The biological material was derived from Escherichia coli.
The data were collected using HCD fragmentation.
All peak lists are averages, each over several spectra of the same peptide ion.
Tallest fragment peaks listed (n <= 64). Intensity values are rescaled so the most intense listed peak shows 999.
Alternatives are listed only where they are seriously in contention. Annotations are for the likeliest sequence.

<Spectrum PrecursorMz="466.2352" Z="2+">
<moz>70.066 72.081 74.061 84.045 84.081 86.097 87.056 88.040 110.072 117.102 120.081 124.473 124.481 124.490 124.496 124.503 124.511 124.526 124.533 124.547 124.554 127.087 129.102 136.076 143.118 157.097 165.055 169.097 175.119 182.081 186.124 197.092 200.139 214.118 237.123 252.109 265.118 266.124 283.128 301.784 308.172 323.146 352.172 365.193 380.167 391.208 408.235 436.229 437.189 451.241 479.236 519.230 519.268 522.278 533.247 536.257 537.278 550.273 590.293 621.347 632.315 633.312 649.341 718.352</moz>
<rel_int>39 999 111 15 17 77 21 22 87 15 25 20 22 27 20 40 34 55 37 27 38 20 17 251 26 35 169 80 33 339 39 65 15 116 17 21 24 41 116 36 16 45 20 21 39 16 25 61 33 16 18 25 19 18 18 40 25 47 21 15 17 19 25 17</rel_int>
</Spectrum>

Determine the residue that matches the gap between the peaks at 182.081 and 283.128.
The spacing comes out at 101.047. That corresponds to threonine (T), residue mass 101.048.

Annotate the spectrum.
| m/z | ion |
|---|---|
| 72.081 | V immonium |
| 74.061 | T immonium |
| 86.097 | L/I immonium |
| 87.056 | N immonium |
| 110.072 | H immonium |
| 136.076 | Y immonium |
| 182.081 | y1 |
| 186.124 | a2 |
| 197.092 | b2-NH3 |
| 214.118 | b2 |
| 252.109 | int(GHG) |
| 265.118 | y2-H2O |
| 266.124 | int(AGH) |
| 283.128 | y2 |
| 308.172 | int(HGL) |
| 323.146 | int(AGHG) |
| 365.193 | int(GHGL) |
| 380.167 | int(NAGH) |
| 451.241 | a5 |
| 479.236 | b5 |
| 519.230 | b6-NH3 |
| 536.257 | b6 |
| 590.293 | y5 |
| 621.347 | a7 |
| 632.315 | b7-NH3 |
| 649.341 | b7 |
| 718.352 | y7 |

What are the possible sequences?
VNAGHGLTY
Certainty: 99%
Alternative assignments: -

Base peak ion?
That peak, m/z 72.081, is V immonium: the immonium ion of valine.